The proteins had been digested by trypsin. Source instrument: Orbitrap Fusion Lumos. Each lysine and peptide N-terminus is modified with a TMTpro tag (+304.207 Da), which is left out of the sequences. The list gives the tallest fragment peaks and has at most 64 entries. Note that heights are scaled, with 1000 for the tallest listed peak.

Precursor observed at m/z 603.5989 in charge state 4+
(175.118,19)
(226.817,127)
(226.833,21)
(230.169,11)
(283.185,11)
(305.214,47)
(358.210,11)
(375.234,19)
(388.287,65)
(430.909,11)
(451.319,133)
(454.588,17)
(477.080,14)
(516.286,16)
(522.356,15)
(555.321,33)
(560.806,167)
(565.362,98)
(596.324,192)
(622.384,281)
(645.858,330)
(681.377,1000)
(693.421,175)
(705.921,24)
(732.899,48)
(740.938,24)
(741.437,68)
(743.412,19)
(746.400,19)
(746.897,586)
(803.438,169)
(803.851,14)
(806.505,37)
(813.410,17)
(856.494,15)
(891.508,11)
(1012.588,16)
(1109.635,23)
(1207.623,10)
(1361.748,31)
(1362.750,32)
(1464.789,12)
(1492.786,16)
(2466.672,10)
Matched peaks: [(451.32, "y1 +K"), (565.36, "y2 +N"), (283.19, "y2++"), (622.38, "y3 +G"), (693.42, "y4 +A"), (806.51, "y5 +L"), (560.81, "b7++"), (596.32, "b8++ +A"), (645.86, "b9++ +V"), (1361.75, "b10 +A"), (681.38, "b10++"), (1492.79, "b11 +M"), (746.90, "b11++"), (803.44, "b12++ +L"), (1464.79, "a11"), (305.21, "cleaved tag"), (1362.75, "b10 13C")]
Call: NYRPVADAVAMLLAGNK
How sure: high, 99%
PTMs: only the fixed ones
Molecular formula: C95[13C]14H181N25[15N]4O29S
Calculated monoisotopic mass: 2410.3652 Da
Intensity explained: 83%
Backbone bonds with an ion: 10 of 16
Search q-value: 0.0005
Residues whose order the peaks leave open: N1-D7